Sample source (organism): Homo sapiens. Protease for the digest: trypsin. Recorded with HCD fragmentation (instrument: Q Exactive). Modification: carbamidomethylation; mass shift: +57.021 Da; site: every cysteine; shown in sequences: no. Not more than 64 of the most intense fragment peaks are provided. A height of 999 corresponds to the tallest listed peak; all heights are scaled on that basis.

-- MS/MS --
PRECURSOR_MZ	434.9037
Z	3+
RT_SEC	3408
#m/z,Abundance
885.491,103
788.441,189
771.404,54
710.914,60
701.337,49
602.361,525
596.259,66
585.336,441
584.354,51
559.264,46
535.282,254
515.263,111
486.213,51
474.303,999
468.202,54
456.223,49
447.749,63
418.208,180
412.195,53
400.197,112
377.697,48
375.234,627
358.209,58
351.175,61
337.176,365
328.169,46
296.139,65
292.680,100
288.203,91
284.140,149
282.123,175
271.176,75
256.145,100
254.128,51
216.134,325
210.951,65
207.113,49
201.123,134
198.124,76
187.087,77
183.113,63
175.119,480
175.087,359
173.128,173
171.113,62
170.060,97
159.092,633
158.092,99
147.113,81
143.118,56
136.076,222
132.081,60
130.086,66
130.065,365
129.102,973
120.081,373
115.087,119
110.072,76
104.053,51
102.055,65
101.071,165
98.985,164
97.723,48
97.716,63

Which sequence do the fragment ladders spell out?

The neutral mass calculated from the precursor m/z 434.9037 and charge 3+ is 1301.689 Da.

y-ion series, C-terminus onward, starting at 19.018 (water plus a proton):
y1 175.119: +156.101 = R
y2 288.203: +113.084 = L/I
y3 375.234: +87.031 = S
y4 474.303: +99.069 = V
y5 602.361: +128.058 = Q
y6 788.441: +186.080 = W
y7 885.491: +97.050 = P
How far from the last y ion to MH+? 417.21 = a stretch of undetermined residues

b ions in order from the N-terminus, measured from a proton (1.007):
b2 216.134: +215.127 = a mass that would fit K + S
b(n) 418.208: +202.074 = a mass that would fit A + M, or D + S
b(n) 515.263: +97.055 = P
b(n) 701.337: +186.074 = W

Reading, N- to C-terminus: [gap 215.127][gap 202.074]PWQVSLR (unresolved stretches are given as masses). Each L may be isoleucine.

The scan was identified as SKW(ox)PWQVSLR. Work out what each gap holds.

SK weighs 215.127, for the gap of 215.127.
W(ox) weighs 202.074, for the gap of 202.074.
Calculated mass 1301.688 Da; observed 1301.689 Da.

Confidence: fairly high, 90%
Identified fragments: 474.303: y4 | 159.092: imm(W) | 375.234: y3 | 602.361: y5 | 175.119: y1 | 585.336: y5-NH3 | 216.134: b2 | 535.282: y8-H2O²⁺ | 788.441: y6 | 418.208: b3 | 173.128: internal SL-CO | 101.071: imm(Q) | 284.140: internal PW | 201.123: internal SL | 400.197: b3-H2O | 515.263: b4 | 885.491: y7 | 256.145: internal PW-CO | 292.680: y5-H2O²⁺ | 158.092: y1-NH3 | 288.203: y2 | 198.124: b2-H2O | 271.176: y2-NH3 | 183.113: internal SL-H2O | 351.175: b5²⁺ | 358.209: y3-NH3 | 412.195: internal PWQ | 584.354: y5-H2O | 486.213: internal W(ox)PW | 456.223: b7-NH3²⁺ | 701.337: b5